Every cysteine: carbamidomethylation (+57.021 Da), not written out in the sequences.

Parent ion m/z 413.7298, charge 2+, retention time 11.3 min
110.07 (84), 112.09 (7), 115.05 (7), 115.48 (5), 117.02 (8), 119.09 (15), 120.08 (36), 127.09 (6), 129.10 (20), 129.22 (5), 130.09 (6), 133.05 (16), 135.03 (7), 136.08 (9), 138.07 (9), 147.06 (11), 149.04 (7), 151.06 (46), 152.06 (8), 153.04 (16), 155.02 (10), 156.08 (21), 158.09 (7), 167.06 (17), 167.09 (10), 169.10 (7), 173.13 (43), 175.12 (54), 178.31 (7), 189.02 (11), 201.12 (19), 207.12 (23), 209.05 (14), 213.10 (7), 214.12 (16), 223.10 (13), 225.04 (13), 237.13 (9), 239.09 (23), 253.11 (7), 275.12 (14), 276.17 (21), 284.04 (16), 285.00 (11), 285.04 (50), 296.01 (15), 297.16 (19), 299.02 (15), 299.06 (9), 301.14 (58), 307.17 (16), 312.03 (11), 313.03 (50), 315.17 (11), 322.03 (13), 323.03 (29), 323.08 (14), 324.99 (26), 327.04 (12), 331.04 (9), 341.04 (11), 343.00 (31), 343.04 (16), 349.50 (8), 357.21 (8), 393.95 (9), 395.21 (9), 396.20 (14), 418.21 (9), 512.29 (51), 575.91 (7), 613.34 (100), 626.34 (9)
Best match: GGVTVHTR (95%)
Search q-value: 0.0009
Neutral mass: 825.445 Da
Stretches of unproven order: V5-H6
Fragment ions: 110.07 immonium H, 112.09 immonium R-NH3, 115.05 b2, 158.09 y1-NH3, 175.12 y1, 214.12 b3, 276.17 y2, 297.16 b4-H2O, 307.17 y5(2+), 315.17 b4, 357.21 internal GVTV, 395.21 y3-H2O, 396.20 y3-NH3, 512.29 y4, 613.34 y5

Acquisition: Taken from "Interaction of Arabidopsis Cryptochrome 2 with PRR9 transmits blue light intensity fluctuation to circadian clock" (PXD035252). Taxon: Arabidopsis thaliana. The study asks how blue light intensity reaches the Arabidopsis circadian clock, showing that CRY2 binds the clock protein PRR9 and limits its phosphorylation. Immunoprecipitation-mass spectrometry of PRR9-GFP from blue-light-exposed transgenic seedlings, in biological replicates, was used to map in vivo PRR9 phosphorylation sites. Digestion was done with trypsin. How were the spectra acquired? On Orbitrap Fusion Lumos, using HCD.